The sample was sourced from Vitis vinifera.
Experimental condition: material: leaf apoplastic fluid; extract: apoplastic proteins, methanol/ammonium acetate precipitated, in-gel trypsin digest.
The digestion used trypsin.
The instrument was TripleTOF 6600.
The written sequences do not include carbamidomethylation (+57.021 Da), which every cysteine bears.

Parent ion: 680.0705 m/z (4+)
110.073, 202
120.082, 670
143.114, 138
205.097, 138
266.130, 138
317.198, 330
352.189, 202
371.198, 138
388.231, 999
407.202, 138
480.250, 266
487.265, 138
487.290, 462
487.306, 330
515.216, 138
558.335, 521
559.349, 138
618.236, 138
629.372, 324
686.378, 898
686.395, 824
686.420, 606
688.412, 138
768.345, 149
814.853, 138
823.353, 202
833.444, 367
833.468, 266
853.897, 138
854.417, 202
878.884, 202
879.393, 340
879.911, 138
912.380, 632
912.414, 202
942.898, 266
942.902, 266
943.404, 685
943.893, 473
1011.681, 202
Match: TIHQAGCSGVACRDDQQFGAAVAAAR 99%
Modified residues: only the fixed ones; Calculated monoisotopic mass: 2716.2558 Da; Mass error: -1.1 ppm; Bonds covered: 14 of 25; Residues the ladder does not order: T1-H3, A5-C7, S8-G9, A11-D15, A24-R26
Identified fragments:
110.07,imm(H)
120.08,imm(F)
205.10,internal FG
317.20,y3
352.19,b3
371.20,y4-NH3
388.23,y4
480.25,b4
487.31,y5
515.22,internal RDDQ
558.34,y6
629.37,y7
686.40,y8
768.35,b7
814.85,b15++
833.47,y9
853.90,y16++
878.88,b16++
879.39,b16++ isotope
912.41,b9
942.90,b17++